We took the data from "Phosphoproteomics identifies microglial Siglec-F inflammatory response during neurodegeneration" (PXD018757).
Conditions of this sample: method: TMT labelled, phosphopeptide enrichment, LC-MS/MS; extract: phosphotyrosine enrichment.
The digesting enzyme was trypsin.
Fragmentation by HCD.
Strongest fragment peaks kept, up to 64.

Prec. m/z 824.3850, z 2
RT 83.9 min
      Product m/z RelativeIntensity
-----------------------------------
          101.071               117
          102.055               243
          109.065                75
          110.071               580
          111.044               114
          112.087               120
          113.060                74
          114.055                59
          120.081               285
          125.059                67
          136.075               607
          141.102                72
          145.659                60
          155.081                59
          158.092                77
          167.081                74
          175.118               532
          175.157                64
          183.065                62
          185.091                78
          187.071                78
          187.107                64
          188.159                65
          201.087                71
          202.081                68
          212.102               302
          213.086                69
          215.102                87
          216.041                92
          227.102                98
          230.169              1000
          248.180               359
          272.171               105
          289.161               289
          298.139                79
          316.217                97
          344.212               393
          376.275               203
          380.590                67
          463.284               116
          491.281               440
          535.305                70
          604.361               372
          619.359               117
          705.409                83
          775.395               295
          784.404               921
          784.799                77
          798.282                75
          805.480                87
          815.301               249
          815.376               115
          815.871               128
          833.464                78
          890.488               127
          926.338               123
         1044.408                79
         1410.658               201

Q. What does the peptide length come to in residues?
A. It contains 11 residues.

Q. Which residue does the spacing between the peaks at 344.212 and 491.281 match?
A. They sit 147.069 apart, and that matches phenylalanine (F) (residue mass 147.068).

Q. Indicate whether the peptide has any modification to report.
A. Yes, the peptide carries a TMT 6/10/11-plex tag on the N-terminus and phosphorylation on Y8.

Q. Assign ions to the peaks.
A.
y1: 175.12
y2: 289.16
y6: 815.30
y8: 1044.41
b1: 344.21
b2: 491.28
b3: 604.36
b4: 705.41
b5: 833.46
b6: 890.49
y1-NH3: 158.09
y6-NH3: 798.28
y7-NH3: 926.34
a1: 316.22
a2: 463.28
prec-H3PO4++: 775.40
prec-H2O++: 815.38
prec-NH3++: 815.87
GP internal: 155.08
immonium Q: 101.07
immonium E: 102.06
immonium R-NH3: 112.09
immonium F: 120.08
immonium Y: 136.08
immonium Y(ph): 216.04
cleaved tag: 230.17

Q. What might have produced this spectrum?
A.
  [TMT6plex]-NFITQGPY[Phospho]ENR - 99%

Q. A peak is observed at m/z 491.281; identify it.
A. The peak at m/z 491.281 belongs to b2, i.e. the first 2 residues (NF), charge 1+.

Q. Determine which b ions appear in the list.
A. b1, b2, b3, b4, b5 and b6.

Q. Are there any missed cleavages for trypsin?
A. Zero.